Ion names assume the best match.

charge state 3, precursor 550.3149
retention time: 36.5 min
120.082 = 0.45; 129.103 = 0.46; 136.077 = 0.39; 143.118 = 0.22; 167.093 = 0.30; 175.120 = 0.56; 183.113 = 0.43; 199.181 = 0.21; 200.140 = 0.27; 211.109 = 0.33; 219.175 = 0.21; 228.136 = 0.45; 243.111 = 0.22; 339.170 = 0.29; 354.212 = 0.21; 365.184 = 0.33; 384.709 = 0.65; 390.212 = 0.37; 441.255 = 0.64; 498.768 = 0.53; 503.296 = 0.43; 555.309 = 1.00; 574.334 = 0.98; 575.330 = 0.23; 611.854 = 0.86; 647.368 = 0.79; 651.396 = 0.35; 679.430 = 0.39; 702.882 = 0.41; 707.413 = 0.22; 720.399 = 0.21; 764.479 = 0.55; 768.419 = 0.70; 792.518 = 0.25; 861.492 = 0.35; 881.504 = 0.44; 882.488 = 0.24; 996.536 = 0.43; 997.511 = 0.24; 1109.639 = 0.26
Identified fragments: y10++ at 555.309 | y6 at 574.334 | y11++ at 611.854 | y12++ at 647.368 | b7 at 768.419 | y7++ at 384.709 | y8++ at 441.255 | y1 at 175.120 | y9++ at 498.768 | b2 at 228.136 | b8 at 881.504 | y5 at 503.296 | y9 at 996.536 | y13-NH3++ at 702.882 | y4 at 390.212 | b2-NH3 at 211.109 | b3-NH3 at 339.170 | a2 at 200.140 | int NQ at 243.111
Top hit: LNQALLDLH[Carbamidomethyl]ALGSAR
Conf.: probable
Modifications: carbamidomethylation on H9; Formula: C71H121N23O22; Precursor error: +10.4 ppm; Bond coverage: 11 of 14; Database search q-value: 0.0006; Organism: Homo sapiens; Measured neutral mass: 1647.923 Da

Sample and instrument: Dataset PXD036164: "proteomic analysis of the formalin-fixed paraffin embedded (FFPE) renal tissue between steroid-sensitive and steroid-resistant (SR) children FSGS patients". The sample derives from Homo sapiens. Sample conditions: material: kidney biopsy, formalin-fixed paraffin-embedded; clinical group: focal segmental glomerulosclerosis (children). The peptides result from digestion with trypsin. MS2 spectra: HCD, acquired on Q Exactive HF.